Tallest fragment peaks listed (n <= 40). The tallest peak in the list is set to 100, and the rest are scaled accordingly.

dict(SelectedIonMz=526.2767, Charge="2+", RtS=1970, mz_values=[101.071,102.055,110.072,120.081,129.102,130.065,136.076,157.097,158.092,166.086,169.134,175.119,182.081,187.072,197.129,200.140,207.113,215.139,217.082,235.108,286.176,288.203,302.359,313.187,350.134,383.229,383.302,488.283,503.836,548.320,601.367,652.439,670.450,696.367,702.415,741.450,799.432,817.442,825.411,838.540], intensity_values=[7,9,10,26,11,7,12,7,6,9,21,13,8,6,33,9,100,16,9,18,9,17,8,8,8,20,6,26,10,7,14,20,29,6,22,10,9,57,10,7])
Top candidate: SFDTLAELR [high]
PTMs: none
Molecular formula: C46H74N12O16
Share of listed intensity explained: 61%
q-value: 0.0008
Precursor neutral mass: 1050.539 Da
Fragment ions: 175.12: y1, 288.20: y2, 488.28: y4, 601.37: y5, 702.42: y6, 817.44: y7, 235.11: b2, 350.13: b3, 158.09: y1-NH3, 799.43: y7-H2O, 207.11: a2, 197.13: TL-H2O internal, 215.14: TL internal, 217.08: DT internal, 286.18: TLA internal, 102.06: Imm-E, 120.08: Imm-F

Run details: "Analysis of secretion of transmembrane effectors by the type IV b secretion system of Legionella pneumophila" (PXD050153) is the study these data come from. Source organism: Legionella pneumophila. The enzyme used for digestion was trypsin. Instrument: Q Exactive (fragmentation by HCD).